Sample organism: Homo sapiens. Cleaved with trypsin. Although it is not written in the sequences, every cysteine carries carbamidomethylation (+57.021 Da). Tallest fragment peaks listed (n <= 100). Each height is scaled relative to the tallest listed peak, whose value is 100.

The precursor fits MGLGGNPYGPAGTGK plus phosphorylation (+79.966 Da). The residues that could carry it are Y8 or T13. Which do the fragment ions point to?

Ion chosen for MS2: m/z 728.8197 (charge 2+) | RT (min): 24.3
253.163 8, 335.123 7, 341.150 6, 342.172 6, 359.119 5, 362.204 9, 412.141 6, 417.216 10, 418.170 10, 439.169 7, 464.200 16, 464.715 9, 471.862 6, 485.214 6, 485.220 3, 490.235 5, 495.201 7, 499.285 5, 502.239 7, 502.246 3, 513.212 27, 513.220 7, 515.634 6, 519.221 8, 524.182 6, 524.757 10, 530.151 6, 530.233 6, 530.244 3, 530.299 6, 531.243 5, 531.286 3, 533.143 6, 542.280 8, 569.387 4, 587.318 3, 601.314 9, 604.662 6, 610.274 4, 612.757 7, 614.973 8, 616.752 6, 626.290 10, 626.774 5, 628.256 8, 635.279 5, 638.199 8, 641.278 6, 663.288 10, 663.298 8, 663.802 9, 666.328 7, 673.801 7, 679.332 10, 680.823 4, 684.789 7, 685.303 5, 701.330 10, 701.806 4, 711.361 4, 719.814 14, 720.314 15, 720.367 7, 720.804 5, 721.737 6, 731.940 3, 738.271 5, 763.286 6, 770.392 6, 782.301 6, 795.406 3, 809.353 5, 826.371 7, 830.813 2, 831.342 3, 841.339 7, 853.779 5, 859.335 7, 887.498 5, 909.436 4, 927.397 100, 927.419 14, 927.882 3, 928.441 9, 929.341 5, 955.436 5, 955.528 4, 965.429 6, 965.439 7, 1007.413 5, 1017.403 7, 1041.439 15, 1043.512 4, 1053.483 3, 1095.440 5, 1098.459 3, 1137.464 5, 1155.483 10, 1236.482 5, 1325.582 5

The ions y4 at 362.204, y6 at 530.299 and b11 at 1095.440 fit Y8 and not T13. Assigned site Y8: MGLGGNPY[+79.9663]GPAGTGK.

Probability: 99%
Annotated peaks:
y4	362.204
y9++	464.200
a6	502.246
b6-NH3	513.212
b6	530.244
y6	530.299
y7	587.318
b7-NH3	610.274
y14++	663.298
y14++ 13C	663.802
prec-H2O++	719.814
prec-NH3++	720.314
y9	927.397
y10	1041.439
b11	1095.440
y11	1098.459
y12-H2O	1137.464
y12	1155.483
b13-NH3	1236.482
y14	1325.582